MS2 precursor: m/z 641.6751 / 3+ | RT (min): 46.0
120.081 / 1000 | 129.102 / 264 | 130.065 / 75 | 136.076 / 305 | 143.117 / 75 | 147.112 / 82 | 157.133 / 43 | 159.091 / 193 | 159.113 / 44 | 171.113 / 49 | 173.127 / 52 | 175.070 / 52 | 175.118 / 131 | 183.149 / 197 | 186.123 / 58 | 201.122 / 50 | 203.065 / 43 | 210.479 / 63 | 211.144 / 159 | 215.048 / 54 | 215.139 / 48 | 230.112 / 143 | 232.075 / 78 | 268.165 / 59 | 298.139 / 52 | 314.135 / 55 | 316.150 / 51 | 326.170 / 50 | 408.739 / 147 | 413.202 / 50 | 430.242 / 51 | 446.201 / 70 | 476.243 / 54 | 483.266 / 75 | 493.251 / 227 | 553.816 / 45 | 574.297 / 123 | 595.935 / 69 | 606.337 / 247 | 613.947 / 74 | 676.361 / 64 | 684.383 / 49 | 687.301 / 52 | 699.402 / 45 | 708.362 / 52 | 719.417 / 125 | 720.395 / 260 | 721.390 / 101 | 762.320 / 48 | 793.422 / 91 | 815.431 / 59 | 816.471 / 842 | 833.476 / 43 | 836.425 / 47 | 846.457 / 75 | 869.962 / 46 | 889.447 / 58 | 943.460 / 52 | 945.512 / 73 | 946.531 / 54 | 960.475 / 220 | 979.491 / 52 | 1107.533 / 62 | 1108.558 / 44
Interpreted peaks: y1 +R at 175.118, y4 +GFN at 493.251, y5 +I at 606.337, y6 +L at 719.417, y7 +P at 816.471, y7^2 at 408.739, b2 +DS at 203.065, b3 +L at 316.150, b8 at 889.447, b9 +A at 960.475, b10 +F at 1107.533, b3-18 at 298.139, b9-17 at 943.460, a2 at 175.070, internal IG-28 at 143.117, internal IG at 171.113, internal SL-28 at 173.127, internal PL-28 at 183.149, internal SL at 201.122, internal PL at 211.144, internal PYNA at 446.201, imm(F) at 120.081, imm(Y) at 136.076
Ranked matches:
- DSLAKPYNAFPLIGFNR (99%)
Chemical formula: C90H135N23O24
Monoisotopic mass: 1922.0050 Da
Precursor error: -0.8 ppm
Cleavages seen: 9 of 16
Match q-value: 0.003
Precursor neutral mass: 1922.003 Da
Stretches of unproven order: D1-S2, A4-N8, G14-N16

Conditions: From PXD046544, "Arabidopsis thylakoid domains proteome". Organism(s): Arabidopsis thaliana. Proteins were subjected to digestion with trypsin. Instrument and fragmentation method: Q Exactive, HCD.